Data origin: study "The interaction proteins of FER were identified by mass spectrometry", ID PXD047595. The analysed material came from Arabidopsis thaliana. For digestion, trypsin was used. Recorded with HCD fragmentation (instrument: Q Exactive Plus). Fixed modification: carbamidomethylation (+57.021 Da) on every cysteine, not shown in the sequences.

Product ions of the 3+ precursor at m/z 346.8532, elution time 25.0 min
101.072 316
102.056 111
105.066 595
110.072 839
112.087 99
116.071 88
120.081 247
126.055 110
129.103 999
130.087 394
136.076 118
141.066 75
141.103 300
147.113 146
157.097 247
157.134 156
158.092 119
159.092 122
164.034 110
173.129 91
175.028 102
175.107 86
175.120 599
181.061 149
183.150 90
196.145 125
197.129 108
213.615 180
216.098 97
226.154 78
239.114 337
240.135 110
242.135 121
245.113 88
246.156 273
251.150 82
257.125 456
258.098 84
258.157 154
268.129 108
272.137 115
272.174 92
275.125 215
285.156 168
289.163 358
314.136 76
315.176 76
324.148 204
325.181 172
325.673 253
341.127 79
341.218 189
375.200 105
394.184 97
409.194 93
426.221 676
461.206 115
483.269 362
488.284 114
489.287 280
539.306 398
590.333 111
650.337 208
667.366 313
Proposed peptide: SQGVQIHNR, probability 99%
PTMs: none
Chemical formula: C42H71N17O14
Theoretical neutral mass: 1037.5366 Da
Precursor mass error: +1.1 ppm
Intensity explained: 37%
Bond coverage: 6 of 8
Organism: Arabidopsis thaliana
Neutral mass: 1037.538 Da
Order not shown by the fragments: S1-Q2, G3-V4
Annotated peaks:
- 101.07: imm(Q)
- 110.07: imm(H)
- 112.09: imm(R-NH3)
- 158.09: y1-NH3
- 175.12: y1
- 213.62: y3++
- 216.10: b2
- 272.14: y2-NH3
- 285.16: int(QGV)
- 289.16: y2
- 325.67: y5-NH3++
- 341.22: int(VQI)
- 409.19: y3-NH3
- 426.22: y3
- 539.31: y4
- 650.34: y5-NH3
- 667.37: y5